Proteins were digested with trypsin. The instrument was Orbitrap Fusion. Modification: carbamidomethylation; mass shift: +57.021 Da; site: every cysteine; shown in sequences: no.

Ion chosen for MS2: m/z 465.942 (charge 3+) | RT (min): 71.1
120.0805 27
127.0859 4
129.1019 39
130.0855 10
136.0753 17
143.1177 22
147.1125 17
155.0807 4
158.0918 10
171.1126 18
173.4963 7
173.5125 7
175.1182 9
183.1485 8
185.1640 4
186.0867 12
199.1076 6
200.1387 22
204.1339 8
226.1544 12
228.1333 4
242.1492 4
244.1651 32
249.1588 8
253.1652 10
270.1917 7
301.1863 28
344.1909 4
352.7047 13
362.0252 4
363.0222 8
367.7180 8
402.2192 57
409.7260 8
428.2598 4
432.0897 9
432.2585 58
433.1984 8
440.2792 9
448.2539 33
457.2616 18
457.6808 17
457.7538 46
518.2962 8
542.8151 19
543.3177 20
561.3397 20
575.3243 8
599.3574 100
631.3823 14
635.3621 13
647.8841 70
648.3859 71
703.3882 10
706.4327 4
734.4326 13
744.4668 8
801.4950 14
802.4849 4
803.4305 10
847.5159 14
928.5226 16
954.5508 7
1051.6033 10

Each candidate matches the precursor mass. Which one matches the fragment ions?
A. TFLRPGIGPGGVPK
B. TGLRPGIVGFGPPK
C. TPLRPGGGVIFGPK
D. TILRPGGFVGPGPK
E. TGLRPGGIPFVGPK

Option C. The b and y ion matches total 3 for A, 5 for B, 10 for C, 5 for D and 5 for E.

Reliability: confident
Assignments:
599.3574  y12 2+
648.3859  y13 2+ 13C
647.8841  y13 2+
432.2585  y13 3+
129.1019  y1-H2O
448.2539  y4
244.1651  y2
301.1863  y3
120.0805  imm. F
543.3177  y11 2+ 13C
561.3397  y5
542.8151  y11 2+
171.1126  a2
147.1125  y1
928.5226  y10
226.1544  y2-H2O
130.0855  y1-NH3
409.7260  b9-NH3 2+
199.1076  b2